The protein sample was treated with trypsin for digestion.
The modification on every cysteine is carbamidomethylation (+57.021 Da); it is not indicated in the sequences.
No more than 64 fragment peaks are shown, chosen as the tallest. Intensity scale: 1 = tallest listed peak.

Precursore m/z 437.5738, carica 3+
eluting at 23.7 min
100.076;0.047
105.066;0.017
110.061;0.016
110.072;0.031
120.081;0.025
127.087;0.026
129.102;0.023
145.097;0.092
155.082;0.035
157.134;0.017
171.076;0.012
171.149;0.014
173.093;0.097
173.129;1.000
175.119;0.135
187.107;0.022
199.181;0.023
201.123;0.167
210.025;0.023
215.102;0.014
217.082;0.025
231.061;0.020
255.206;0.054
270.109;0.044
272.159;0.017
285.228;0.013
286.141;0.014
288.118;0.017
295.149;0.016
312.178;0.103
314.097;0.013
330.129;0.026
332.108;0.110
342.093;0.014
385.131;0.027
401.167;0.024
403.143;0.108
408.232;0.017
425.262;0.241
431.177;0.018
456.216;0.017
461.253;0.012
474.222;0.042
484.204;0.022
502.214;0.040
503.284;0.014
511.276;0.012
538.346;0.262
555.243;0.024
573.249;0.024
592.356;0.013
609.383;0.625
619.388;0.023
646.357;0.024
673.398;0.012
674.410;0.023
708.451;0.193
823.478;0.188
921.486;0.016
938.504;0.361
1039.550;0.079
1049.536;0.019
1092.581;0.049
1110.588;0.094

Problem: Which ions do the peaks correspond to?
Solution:
| m/z | ion |
|---|---|
| 175.119 | y1 +R |
| 312.178 | y2 +H |
| 425.262 | y3 +L |
| 538.346 | y4 +I |
| 609.383 | y5 +A |
| 708.451 | y6 +V |
| 823.478 | y7 +D |
| 938.504 | y8 +D |
| 1039.550 | y9 +T |
| 1110.588 | y10 +A |
| 201.123 | b2 +SI |
| 272.159 | b3 +A |
| 295.149 | y2-NH3 |
| 408.232 | y3-NH3 |
| 592.356 | y5-NH3 |
| 921.486 | y8-NH3 |
| 511.276 | y9-H2O++ |
| 1092.581 | y10-H2O |
| 173.129 | a2 |
| 145.097 | int(AT-CO) |
| 155.082 | int(AT-H2O) |
| 173.093 | int(AT) |
| 187.107 | int(DV-CO) |
| 215.102 | int(DV) |
| 217.082 | int(TD) |
| 231.061 | int(DD) |
| 270.109 | int(ATD-H2O) |
| 286.141 | int(DVA) |
| 288.118 | int(ATD) |
| 314.097 | int(TDD-H2O) |
| 330.129 | int(DDV) |
| 332.108 | int(TDD) |
| 401.167 | int(DDVA) |
| 403.143 | int(ATDD) |
| 431.177 | int(TDDV) |
| 110.072 | imm H |

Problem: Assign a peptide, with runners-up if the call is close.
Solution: SIATDDVAILHR
Posterior probability: 99%

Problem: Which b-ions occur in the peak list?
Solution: b2 and b3.